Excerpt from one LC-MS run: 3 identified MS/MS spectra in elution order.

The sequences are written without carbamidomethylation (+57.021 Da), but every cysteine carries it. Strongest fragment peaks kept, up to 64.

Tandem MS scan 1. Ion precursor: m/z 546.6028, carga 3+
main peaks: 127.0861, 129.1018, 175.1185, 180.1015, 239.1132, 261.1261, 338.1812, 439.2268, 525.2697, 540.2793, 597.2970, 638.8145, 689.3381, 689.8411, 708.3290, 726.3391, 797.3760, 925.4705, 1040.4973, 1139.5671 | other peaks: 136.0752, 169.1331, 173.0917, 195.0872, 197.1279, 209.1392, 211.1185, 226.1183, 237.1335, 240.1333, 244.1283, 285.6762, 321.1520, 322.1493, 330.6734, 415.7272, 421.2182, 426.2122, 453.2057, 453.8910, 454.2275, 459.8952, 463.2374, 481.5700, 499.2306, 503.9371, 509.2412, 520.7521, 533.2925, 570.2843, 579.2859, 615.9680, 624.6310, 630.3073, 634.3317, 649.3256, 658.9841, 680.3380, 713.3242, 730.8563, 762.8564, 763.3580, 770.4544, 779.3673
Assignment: LM(+15.99)THVDKAEGTTYR (99%)
Intensity explained: 73%
Taxon: Homo sapiens
Order not fixed by the main ion series: none
What each peak is:
ion	m/z
y1	175.12
y2	338.18
y3	439.23
y4	540.28
y5	597.30
y6	726.34
y7	797.38
y8	925.47
y8^2+	463.24
y9	1040.50
y9^2+	520.75
y10	1139.57
y10^2+	570.28
y11^2+	638.81
y11^3+	426.21
y12^2+	689.34
y12^3+	459.90
y13^2+	762.86
b2	261.13
b4	499.23
b6	713.32
b7^2+	421.22
y2-NH3	321.15
y5-H2O	579.29
y6-H2O	708.33
y7-H2O	779.37
y11-NH3^2+	630.31
y12-H2O^2+	680.34
y13-CH4SO^2+	730.86
b2-CH4SO	197.13
b6-CH4SO	649.33
precursor-CH4SO^3+	525.27
internal-HV-CO	209.14
internal-TH-CO	211.12
internal-HV	237.13
internal-TH	239.11
internal-DK	244.13
internal-THVD	453.21
immonium Y	136.08
y12^2+ iso1	689.84
y13^2+ iso1	763.36

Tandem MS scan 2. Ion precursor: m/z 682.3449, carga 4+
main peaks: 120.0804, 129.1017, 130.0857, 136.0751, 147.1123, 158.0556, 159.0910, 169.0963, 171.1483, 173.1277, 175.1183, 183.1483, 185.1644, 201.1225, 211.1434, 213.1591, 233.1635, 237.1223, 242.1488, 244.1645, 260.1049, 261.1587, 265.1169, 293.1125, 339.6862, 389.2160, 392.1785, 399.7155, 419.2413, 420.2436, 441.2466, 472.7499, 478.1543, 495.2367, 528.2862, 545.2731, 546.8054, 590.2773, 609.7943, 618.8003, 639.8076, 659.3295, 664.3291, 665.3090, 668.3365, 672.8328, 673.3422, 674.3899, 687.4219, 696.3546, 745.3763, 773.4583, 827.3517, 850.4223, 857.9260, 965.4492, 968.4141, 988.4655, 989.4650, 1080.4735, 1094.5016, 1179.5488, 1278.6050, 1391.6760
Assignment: QKRDPAFTYEVIVVDDGSKDQTSK (90%)
Intensity explained: 37%
Taxon: Homo sapiens
Order not fixed by the main ion series: Q1-D4, P5-T8, Y9-E10, G17-S23
What each peak is:
ion	m/z
y1	147.11
y8	850.42
y9	965.45
y10	1080.47
y11	1179.55
y11^2+	590.28
y12	1278.61
y12^2+	639.81
y13	1391.68
y13^2+	696.35
b4	528.29
b8^2+	472.75
b10^2+	618.80
b11^2+	668.34
y1-H2O	129.10
y1-NH3	130.09
b2-H2O^2+	120.08
b6-H2O^2+	339.69
b9-H2O^2+	545.27
b10-H2O^2+	609.79
b11-H2O^2+	659.33
internal-YEV	392.18
immonium Y	136.08

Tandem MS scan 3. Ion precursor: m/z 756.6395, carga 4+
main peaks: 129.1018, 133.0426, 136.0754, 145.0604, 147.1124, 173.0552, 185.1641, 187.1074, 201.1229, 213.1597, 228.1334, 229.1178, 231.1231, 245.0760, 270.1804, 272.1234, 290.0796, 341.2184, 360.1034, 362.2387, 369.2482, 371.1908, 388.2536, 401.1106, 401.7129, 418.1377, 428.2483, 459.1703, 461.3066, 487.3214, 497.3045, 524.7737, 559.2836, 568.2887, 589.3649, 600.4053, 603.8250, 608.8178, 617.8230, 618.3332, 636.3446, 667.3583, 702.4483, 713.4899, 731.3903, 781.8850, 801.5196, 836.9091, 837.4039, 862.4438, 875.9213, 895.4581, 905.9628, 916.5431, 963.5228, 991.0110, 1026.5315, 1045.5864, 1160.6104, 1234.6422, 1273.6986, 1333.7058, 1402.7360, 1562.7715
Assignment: (+43.01)-EVVKHPSVESVVQCEIDEDVIQVSKK (99%)
Intensity explained: 76%
Taxon: Homo sapiens
Order not fixed by the main ion series: K4-H5, P6-E9, S24-K25
What each peak is:
ion	m/z
y1	147.11
y3	362.24
y4	461.31
y5	589.36
y6	702.45
y7	801.52
y8	916.54
y9	1045.59
y10	1160.61
y11	1273.70
y12	1402.74
y13	1562.77
y13^2+	781.89
y15^2+	895.46
b1	173.06
b2	272.12
b3	371.19
b5	636.34
b9^2+	524.77
b10^2+	568.29
b11	1234.64
b11^2+	617.82
b12	1333.71
b12^2+	667.36
b13^2+	731.39
b15^2+	875.92
y1-H2O	129.10
y14-H2O^2+	836.91
y14-NH3^2+	837.40
b5-H2O	618.33
b7-H2O^2+	401.71
b10-H2O^2+	559.28
b11-H2O^2+	608.82
a1	145.06
internal-VI-CO	185.16
internal-SV	187.11
internal-VE-CO	201.12
internal-VI	213.16
internal-VQ	228.13
internal-VE	229.12
internal-DE	245.08
internal-CE	290.08
internal-VIQ	341.22
internal-DED	360.10
internal-QCE	418.14
internal-IQVS	428.25
internal-DEDV	459.17
immonium C(cam)	133.04

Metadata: Sample organism: Homo sapiens. The sample: clinical group: histologically normal; time: fetal; material: testis; extract: basic reversed-phase peptide fractionation; method: basic reversed-phase fractionation, LTQ Orbitrap Elite; fraction: 21. The enzyme used for digestion was trypsin. Fragment ions were generated by HCD.